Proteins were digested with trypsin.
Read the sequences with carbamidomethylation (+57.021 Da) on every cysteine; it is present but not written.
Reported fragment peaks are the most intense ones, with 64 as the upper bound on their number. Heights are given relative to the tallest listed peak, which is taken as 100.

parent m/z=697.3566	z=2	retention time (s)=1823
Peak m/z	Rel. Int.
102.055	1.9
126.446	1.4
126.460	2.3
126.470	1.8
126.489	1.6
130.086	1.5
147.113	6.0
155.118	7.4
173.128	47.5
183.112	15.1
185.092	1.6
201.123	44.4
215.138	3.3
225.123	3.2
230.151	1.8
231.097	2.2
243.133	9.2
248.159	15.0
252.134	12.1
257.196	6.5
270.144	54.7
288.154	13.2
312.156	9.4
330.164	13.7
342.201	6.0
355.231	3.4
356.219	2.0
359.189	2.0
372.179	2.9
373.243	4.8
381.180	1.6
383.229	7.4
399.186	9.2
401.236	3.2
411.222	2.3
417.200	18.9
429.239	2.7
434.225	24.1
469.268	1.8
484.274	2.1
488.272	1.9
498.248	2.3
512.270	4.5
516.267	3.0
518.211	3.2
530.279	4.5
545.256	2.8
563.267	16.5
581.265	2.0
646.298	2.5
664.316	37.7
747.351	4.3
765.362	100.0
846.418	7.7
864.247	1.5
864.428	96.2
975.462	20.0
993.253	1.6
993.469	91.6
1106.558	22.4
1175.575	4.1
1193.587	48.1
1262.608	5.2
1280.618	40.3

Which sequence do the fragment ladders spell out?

The precursor appears at m/z 697.3566 with charge 2+; its neutral mass is 1392.699 Da.

y-ion ladder, read starting at the C-terminus, from H2O plus a proton (19.018):
y1 147.113: +128.095 = K
y2 248.159: +101.046 = T
y ion 434.225: +186.066 = a gap that fits W, or A + D, or E + G (order open)
y ion 563.267: +129.042 = E
y ion 664.316: +101.049 = T
y ion 765.362: +101.046 = T
y ion 864.428: +99.066 = V
y ion 993.469: +129.041 = E
y ion 1106.558: +113.089 = L/I
y ion 1193.587: +87.029 = S
y ion 1280.618: +87.031 = S
Interval from the last y ion to the full peptide (MH+): 113.09 = L/I

b series, read from the N-terminus, starting from a proton (1.007):
b2 201.123: +200.116 = a gap that fits L/I + S, or T + V (order open)
b3 288.154: +87.031 = S
b4 401.236: +113.082 = L/I
b5 530.279: +129.043 = E

That gives LSSLEVTTE[gap 186.066]TK; these steps do not settle the rest. I and L are not distinguished.

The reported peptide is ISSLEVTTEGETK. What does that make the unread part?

GE accounts for the 186.066 gap (calc. 186.064).
Whole peptide: calculated 1392.698 Da, measured 1392.699.

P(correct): 0.99
Peak labels:
ion	m/z
y_7	765.362
y_8	864.428
y_9	993.469
b_3-H2O	270.144
y_11	1193.587
a_2	173.128
b_2	201.123
y_12	1280.618
y_6	664.316
y_4	434.225
y_10	1106.558
y_9-H2O	975.462
y_4-NH3	417.200
y_5	563.267
b_2-H2O	183.112
y_2	248.159
internal SLE	330.164
b_3	288.154
internal SLE-H2O	312.156
internal LE	243.133
y_8-H2O	846.418
b_4-H2O	383.229
internal LEV	342.201
y_1	147.113
y_12-H2O	1262.608
a_4	373.243
b_5-H2O	512.270
b_5	530.279
y_7-H2O	747.351
y_11-H2O	1175.575
internal LE-CO	215.138
b_4	401.236
internal LE-H2O	225.123
y_5-H2O	545.256
y_6-H2O	646.298
internal TE	231.097
y_3-H2O	359.189
immonium E	102.055
y_2-H2O	230.151
y_1-NH3	130.086